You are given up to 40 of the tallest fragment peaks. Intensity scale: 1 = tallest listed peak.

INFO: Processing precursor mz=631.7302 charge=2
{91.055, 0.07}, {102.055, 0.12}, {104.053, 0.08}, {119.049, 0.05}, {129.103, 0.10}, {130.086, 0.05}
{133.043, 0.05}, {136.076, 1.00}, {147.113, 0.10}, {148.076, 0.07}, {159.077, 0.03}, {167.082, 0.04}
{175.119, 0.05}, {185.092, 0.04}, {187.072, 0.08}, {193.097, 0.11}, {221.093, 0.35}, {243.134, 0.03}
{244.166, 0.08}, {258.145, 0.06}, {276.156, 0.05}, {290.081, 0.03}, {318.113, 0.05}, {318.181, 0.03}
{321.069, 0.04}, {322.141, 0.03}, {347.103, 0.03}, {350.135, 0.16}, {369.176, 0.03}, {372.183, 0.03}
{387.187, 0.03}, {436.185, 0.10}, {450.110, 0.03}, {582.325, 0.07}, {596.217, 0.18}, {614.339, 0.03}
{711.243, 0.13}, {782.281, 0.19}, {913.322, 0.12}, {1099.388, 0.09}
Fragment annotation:
147.11 y(1)
276.16 y(2)
436.19 y(3)
596.22 y(4)
711.24 y(5)
782.28 y(6)
913.32 y(7)
1099.39 y(9)
221.09 b(2)
350.14 b(3)
129.10 y(1)-18
130.09 y(1)-17
258.15 y(2)-18
193.10 a(2)
322.14 a(3)
159.08 internal-GE-28
187.07 internal-GE
290.08 internal-C[Carbamidomethyl]E
318.11 internal-GEM
321.07 internal-C[Carbamidomethyl]C[Carbamidomethyl]
347.10 internal-ADC[Carbamidomethyl]
450.11 internal-C[Carbamidomethyl]C[Carbamidomethyl]E
102.06 immonium E
104.05 immonium M
133.04 immonium C(cam)
136.08 immonium Y
Suggested sequence: YGEMADC[Carbamidomethyl]C[Carbamidomethyl]EK
Assignment confidence: very strong
Not ruled out: none in contention
PTMs: carbamidomethylation on C7 and carbamidomethylation on C8
Calculated monoisotopic mass: 1261.4413 Da
Matched intensity: 84%
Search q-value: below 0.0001

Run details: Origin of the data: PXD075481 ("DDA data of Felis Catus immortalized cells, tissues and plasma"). Sample source (organism): Felis catus. Experimental condition: material: brain tissue; health: healthy. Proteins were digested with trypsin. MS/MS on Q Exactive HF, fragmentation by HCD.